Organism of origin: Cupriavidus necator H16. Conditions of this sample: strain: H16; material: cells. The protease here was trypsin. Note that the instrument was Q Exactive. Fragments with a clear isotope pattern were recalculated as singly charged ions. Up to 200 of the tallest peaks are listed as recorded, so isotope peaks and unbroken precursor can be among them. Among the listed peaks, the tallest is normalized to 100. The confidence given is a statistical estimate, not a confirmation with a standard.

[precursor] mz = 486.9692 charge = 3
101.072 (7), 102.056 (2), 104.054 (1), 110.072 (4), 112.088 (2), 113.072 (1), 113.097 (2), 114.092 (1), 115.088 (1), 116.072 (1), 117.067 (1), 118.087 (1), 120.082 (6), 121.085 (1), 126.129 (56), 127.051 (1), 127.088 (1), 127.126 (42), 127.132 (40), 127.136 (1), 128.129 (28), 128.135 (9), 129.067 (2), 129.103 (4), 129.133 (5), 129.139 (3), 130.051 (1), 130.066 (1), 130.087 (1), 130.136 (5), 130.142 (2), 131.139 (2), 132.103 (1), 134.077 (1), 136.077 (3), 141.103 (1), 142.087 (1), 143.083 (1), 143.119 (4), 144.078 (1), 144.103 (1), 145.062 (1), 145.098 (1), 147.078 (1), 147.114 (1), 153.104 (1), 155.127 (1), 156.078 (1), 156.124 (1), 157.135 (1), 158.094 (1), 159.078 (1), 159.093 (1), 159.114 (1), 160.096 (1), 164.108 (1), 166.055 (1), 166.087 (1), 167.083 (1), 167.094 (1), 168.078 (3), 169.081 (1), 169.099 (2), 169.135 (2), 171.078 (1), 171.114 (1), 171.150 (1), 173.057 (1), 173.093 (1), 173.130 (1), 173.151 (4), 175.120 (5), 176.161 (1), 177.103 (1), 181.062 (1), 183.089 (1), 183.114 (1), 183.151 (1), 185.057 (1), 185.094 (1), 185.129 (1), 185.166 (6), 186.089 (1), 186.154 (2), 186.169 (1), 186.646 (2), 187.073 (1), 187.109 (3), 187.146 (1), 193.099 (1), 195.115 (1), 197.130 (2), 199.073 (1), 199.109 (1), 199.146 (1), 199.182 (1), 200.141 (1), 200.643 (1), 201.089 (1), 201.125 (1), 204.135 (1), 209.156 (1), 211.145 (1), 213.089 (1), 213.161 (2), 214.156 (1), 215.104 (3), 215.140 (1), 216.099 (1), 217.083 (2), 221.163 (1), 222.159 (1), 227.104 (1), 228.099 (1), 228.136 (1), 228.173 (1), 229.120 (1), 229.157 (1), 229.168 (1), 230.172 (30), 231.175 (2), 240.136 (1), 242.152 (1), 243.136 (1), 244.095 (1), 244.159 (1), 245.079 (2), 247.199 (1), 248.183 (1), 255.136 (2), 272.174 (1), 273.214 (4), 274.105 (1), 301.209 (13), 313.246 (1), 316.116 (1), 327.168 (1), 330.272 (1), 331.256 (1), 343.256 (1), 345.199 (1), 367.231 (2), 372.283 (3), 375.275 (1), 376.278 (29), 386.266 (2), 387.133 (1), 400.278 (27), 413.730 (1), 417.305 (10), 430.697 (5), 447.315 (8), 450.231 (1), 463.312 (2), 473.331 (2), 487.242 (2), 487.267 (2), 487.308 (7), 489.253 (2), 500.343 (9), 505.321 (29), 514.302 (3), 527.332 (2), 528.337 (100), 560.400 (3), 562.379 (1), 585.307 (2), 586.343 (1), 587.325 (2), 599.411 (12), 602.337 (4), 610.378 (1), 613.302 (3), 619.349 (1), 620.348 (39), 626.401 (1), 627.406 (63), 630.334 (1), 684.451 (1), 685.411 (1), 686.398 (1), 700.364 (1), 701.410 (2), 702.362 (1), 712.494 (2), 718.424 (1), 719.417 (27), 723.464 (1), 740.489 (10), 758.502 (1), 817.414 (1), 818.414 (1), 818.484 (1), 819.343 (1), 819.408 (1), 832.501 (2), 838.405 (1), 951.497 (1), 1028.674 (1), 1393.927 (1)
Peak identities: 528.337: b3; 627.406: b4; 126.129: reporter; 127.126: reporter; 127.132: reporter; 620.348: y3; 230.172: tag ion; 505.321: y2; 376.278: y1; 128.129: reporter; 400.278: b2; 719.417: y4; 301.209: b1; 599.411: a4; 740.489: b5; 500.343: a3; 128.135: reporter; 101.072: imm. Q; 487.308: y2-H2O; 185.166: VI-CO internal; 129.133: reporter; 130.136: reporter; 273.214: a1; 602.337: y3-H2O; 372.283: a2; 187.109: VD-CO internal; 215.104: VD internal; 129.139: reporter; 832.501: y5; 102.056: imm. E; 217.083: DE-CO internal; 131.139: reporter; 245.079: DE internal; 231.175: tag ion M+1; 213.161: VI internal; 701.410: y4-H2O; 130.142: reporter; 712.494: a5; 610.378: b4-NH3; 127.136: reporter; 244.159: y2-H2O^2; 228.136: VQ internal; 200.141: VQ-CO internal; 186.169: VI-CO internal M+1; 723.464: b5-NH3
Top candidate: (tmt)-AVQVIVDEK(tmt) (prob. 99%)
PTMs: a TMT 6/10/11-plex tag on the N-terminus and a TMT 6/10/11-plex tag on K9; Chemical formula: C60[13C]8H117N13[15N]2O19; Theoretical neutral mass: 1457.8859 Da; Error: -0.1 ppm; Intensity explained: 78%; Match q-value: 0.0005; Protein's organism: Cupriavidus necator; Order taken from the database: none